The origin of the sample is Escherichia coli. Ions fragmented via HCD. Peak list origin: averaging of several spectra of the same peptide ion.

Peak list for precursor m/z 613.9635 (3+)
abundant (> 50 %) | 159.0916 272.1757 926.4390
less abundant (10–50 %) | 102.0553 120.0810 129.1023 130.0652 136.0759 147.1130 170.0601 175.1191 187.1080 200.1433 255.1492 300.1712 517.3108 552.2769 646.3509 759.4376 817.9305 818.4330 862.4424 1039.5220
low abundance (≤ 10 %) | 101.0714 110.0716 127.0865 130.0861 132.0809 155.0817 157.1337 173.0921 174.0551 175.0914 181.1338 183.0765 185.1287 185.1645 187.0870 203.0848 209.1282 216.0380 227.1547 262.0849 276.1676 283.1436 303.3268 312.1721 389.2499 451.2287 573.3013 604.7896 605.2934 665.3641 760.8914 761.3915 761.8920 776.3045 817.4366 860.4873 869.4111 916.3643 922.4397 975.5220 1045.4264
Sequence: EAEYK[Carboxymethyl]DWTIEQITR [near certain, 99%]
Mods: carboxymethylation on K5
Molecular formula: C81H122N20O29
Protein's organism: Escherichia coli
Peak identities: [(101.0714, "imm. Q"), (102.0553, "a1"), (136.0759, "imm. Y"), (159.0916, "imm. W"), (173.0921, "a2"), (175.1191, "y1"), (183.0765, "b2-H2O"), (276.1676, "y2"), (389.2499, "y3"), (517.3108, "y4"), (646.3509, "y5"), (759.4376, "y6"), (776.3045, "b6-H2O"), (860.4873, "y7")]